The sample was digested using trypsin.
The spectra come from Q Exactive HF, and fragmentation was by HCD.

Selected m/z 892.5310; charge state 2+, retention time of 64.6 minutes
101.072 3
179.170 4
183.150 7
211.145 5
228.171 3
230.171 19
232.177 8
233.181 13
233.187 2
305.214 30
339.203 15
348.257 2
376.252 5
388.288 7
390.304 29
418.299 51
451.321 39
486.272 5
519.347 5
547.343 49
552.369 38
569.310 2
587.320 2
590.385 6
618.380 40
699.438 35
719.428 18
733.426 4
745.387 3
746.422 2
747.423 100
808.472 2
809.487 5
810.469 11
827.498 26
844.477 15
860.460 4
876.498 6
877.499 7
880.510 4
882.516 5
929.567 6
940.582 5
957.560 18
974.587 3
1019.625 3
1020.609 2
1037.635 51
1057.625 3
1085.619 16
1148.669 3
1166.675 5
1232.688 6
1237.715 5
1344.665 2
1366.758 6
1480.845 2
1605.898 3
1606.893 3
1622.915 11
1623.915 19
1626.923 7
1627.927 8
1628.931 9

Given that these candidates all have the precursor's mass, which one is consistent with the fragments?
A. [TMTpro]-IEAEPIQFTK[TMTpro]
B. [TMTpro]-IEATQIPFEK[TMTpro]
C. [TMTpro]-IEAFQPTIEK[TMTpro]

A; [TMTpro]-IEAEPIQFTK[TMTpro]. Matching the b and y ions to the spectrum gives 17 for A, 9 for B and 8 for C.

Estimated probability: 0.99
Peak assignments:
747.423,b4
418.299,b1
1037.635,y6
547.343,b2
618.380,b3
451.321,y1
552.369,y2
699.438,y3
305.214,intact tag
390.304,a1
827.498,y4
719.428,a4
957.560,b6
1085.619,b7
339.203,int. PIQ
844.477,b5
810.469,y4-NH3
183.150,int. PI-CO
590.385,a3
1366.758,y9
929.567,a6
1232.688,b8
1237.715,y8
1166.675,y7
809.487,y4-H2O
519.347,a2
940.582,y5
486.272,int. PIQF
211.145,int. PI
101.072,Q immonium
1019.625,y6-H2O
1057.625,a7
1148.669,y7-H2O
587.320,int. PIQFT
1020.609,y6-NH3